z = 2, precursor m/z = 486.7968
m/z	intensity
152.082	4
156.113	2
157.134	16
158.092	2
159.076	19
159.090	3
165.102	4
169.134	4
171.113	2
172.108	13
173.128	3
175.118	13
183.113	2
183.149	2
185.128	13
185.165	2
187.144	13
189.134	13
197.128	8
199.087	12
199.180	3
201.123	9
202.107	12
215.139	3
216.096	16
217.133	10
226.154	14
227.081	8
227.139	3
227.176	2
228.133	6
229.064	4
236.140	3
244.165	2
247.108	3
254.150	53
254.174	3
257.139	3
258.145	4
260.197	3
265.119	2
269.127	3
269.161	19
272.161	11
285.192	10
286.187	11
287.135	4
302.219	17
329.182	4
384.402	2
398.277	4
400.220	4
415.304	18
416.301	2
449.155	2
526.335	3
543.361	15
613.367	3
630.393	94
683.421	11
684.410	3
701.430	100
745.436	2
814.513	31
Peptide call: GTLASQLLR(+14.02)
Conf.: 85%
Next best: none close
Modifications: methylation on R9
Elemental formula: C42H77N13O13
Mass error: +2.7 ppm
Share of listed intensity explained: 73%
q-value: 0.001
Protein: Family with sequence similarity 98, member C (Fam98c, E9PYD1)
Taxon: Mus musculus
Observed mass: 971.579 Da
Fragment annotation:
189.134: y1
302.219: y2
415.304: y3
543.361: y4
630.393: y5
701.430: y6
814.513: y7
159.076: b2
272.161: b3
172.108: y1-NH3
285.192: y2-NH3
398.277: y3-NH3
526.335: y4-NH3
613.367: y5-NH3
683.421: y6-H2O
684.410: y6-NH3
254.150: b3-H2O
244.165: a3
157.134: internal-LA-CO
185.128: internal-LA
187.144: internal-TL-CO
197.128: internal-TL-H2O
199.180: internal-LL-CO
215.139: internal-TL
216.096: internal-SQ
227.176: internal-LL
287.135: internal-ASQ
329.182: internal-SQL
400.220: internal-LASQ

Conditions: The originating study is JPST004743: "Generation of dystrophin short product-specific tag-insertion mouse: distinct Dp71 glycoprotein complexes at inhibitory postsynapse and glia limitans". The sample analysed here came from Mus musculus. Digestion: trypsin. The mass spectrometer used was Q Exactive, with HCD as the fragmentation method.